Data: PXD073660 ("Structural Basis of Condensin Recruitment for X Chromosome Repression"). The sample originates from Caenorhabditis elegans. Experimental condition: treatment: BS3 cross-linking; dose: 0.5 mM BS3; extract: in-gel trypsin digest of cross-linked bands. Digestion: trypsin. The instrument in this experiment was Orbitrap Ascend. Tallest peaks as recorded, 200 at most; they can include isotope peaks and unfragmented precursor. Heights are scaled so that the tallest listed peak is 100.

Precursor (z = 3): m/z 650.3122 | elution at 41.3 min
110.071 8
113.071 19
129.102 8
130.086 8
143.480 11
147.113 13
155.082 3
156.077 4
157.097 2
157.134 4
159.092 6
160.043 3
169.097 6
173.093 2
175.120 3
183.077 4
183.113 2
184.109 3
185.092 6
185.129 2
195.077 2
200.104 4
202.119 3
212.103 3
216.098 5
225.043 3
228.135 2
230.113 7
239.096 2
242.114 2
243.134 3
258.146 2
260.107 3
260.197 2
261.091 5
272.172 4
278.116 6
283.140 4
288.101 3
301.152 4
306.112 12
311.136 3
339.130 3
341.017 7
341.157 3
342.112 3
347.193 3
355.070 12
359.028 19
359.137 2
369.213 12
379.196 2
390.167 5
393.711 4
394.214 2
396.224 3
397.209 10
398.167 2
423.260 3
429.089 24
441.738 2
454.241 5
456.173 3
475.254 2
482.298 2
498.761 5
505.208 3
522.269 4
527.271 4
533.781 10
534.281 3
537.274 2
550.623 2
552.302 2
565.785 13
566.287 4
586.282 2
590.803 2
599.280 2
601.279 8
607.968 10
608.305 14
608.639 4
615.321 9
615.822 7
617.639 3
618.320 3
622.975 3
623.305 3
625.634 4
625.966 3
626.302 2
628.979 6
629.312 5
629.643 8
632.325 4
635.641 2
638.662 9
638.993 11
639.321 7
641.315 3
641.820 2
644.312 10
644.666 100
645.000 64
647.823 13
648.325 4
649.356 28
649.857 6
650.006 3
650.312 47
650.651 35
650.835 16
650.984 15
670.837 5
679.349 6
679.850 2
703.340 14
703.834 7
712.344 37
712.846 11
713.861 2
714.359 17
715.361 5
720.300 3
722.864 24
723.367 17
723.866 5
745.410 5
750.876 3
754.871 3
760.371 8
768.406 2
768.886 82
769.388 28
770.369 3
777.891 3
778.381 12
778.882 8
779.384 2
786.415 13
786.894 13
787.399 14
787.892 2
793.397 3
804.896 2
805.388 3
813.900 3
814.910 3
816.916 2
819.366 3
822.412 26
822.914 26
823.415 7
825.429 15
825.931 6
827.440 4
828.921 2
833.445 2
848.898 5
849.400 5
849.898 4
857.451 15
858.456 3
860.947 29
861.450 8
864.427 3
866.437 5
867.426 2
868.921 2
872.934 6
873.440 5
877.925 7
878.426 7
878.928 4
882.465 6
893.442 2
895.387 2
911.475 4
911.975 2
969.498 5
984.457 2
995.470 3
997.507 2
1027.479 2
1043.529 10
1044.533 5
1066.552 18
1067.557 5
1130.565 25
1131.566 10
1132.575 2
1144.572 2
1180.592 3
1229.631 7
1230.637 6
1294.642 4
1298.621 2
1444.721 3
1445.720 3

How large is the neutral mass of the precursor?
Evaluating 3 × (m/z − 1.00728) gives 1947.915 Da.

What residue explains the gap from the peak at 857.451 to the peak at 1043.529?
A gap of 186.078 fits tryptophan (W), residue mass 186.079.

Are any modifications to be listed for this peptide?
Yes. Modification list: carbamidomethylation on the N-terminus and oxidation on M1.

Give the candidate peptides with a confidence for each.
{"(+57.02)-M(+15.99)TAQSQVSWAHPEYIK": "90%"}

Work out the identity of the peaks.
110.071 = imm. H, 129.102 = y1-H2O, 130.086 = y1-NH3, 147.113 = y1, 159.092 = imm. W, 242.114 = b2-CH4SO, 260.197 = y2, 278.116 = a2, 283.140 = int. TAQ-H2O, 288.101 = b2-H2O, 301.152 = int. TAQ, 306.112 = b2, 359.137 = b3-H2O, 390.167 = int. PEY, 393.711 = y6^2+, 394.214 = y6^2+ iso1, 423.260 = y3, 505.208 = b4, 522.269 = y8^2+, 552.302 = y4, 565.785 = y9^2+, 566.287 = y9^2+ iso1, 615.321 = y10^2+, 615.822 = y10^2+ iso1, 628.979 = precursor-CH4SO^3+, 629.312 = precursor-CH4SO^3+ iso1, 629.643 = precursor-CH4SO^3+ iso2, 632.325 = y5-NH3, 644.312 = precursor-H2O^3+, 650.312 = precursor^3+, 650.651 = precursor^3+ iso1, 650.984 = precursor^3+ iso2, 670.837 = y11-NH3^2+, 679.349 = y11^2+, 679.850 = y11^2+ iso1, 713.861 = y12-H2O^2+, 720.300 = b6, 722.864 = y12^2+, 723.367 = y12^2+ iso1, 723.866 = y12^2+ iso2, 768.406 = y6-H2O, 777.891 = y13-H2O^2+, 778.381 = y13-NH3^2+, 778.882 = y13-NH3^2+ iso1, 779.384 = y13-NH3^2+ iso2, 786.415 = y6, 786.894 = y13^2+, 787.399 = y13^2+ iso1, 813.900 = y14-NH3^2+, 819.366 = b7, 822.412 = y14^2+, 822.914 = y14^2+ iso1, 823.415 = y14^2+ iso2, 857.451 = y7, 858.456 = y7 iso1, 864.427 = y15-NH3^2+, 872.934 = y15^2+, 873.440 = y15^2+ iso1, 1043.529 = y8, 1044.533 = y8 iso1, 1130.565 = y9, 1131.566 = y9 iso1, 1132.575 = y9 iso2, 1229.631 = y10, 1230.637 = y10 iso1, 1444.721 = y12, 1445.720 = y12 iso1